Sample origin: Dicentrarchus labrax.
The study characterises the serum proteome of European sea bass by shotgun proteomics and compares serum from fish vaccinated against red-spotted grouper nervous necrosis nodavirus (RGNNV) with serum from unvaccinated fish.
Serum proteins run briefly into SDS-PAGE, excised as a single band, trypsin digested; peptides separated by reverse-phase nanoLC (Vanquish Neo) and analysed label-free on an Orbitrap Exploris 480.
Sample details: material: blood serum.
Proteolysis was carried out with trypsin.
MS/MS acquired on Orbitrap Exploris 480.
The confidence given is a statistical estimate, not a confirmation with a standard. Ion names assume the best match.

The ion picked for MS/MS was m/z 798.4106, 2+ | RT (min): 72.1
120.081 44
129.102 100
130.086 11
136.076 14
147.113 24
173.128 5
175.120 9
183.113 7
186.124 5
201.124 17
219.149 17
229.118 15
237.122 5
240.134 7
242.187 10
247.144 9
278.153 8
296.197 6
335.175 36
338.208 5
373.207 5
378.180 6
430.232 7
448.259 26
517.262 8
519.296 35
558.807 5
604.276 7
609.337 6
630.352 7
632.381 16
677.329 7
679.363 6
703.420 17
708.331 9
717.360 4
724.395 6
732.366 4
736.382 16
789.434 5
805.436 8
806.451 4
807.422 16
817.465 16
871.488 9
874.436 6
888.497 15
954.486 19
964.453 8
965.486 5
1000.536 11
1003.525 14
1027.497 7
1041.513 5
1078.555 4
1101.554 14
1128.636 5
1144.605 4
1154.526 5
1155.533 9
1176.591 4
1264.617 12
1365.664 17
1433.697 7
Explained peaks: 129.10 y1-H2O, 130.09 y1-NH3, 147.11 y1, 173.13 a2, 183.11 b2-H2O, 201.12 b2, 278.15 y2, 296.20 b3-H2O, 335.18 y3, 448.26 y4, 519.30 y5, 632.38 y6, 703.42 y7, 708.33 b6, 817.47 y8, 888.50 y9, 1003.53 y10, 1154.53 y11
Candidate: LSLKC(triox)DANALALGMK [0.90]
Modified residues: trioxidation on C5; Elemental formula: C66H118N18O23S2; Theoretical neutral mass: 1594.8059 Da; Precursor mass error: +0.5 ppm; Matched intensity: 47%; Bond coverage: 12 of 14; Protein match: Vitellogenin domain-containing protein (apobb.1, A0A8C4GX89); Residues: 1519-1533; Species: Dicentrarchus labrax; Residues the ladder does not order: L1-S2, L3-K4